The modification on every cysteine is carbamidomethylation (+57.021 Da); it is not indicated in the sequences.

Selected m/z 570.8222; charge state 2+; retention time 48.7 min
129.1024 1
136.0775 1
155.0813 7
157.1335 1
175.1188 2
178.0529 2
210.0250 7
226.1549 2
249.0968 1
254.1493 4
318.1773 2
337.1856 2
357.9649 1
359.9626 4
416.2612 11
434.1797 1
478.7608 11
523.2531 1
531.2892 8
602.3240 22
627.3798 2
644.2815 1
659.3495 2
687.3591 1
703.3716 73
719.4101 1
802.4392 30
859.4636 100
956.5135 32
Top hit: LAPGVTADQLR
Conf.: confident, 99%
Elemental formula: C49H85N15O16; Calculated monoisotopic mass: 1139.6299 Da; Source protein: Probable N-acetyl-gamma-glutamyl-phosphate reductase, chloroplastic (CHLRE_03g146187v5, A8J2X6); Position in protein: 287-297; Protein's organism: Chlamydomonas reinhardtii; Measured neutral mass: 1139.630 Da; Order taken from the database: L1-A2, Q9-L10
What each peak is:
175.12 y1+
416.26 y3+
531.29 y4+
602.32 y5+
703.37 y6+
802.44 y7+
859.46 y8+
956.51 y9+
478.76 y9++
157.13 a2+
155.08 int(PG)
254.15 int(PGV)

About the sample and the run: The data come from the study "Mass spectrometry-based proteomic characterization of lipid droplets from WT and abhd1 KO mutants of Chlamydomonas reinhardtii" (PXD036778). Species of origin: Chlamydomonas reinhardtii. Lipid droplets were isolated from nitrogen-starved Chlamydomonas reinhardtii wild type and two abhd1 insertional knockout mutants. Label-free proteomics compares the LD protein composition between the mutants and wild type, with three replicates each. Conditions of this sample: material: isolated lipid droplets; treatment: nitrogen starvation; genotype: abhd1-2 knockout. The digesting enzyme was trypsin. Data acquired on Q Exactive HF.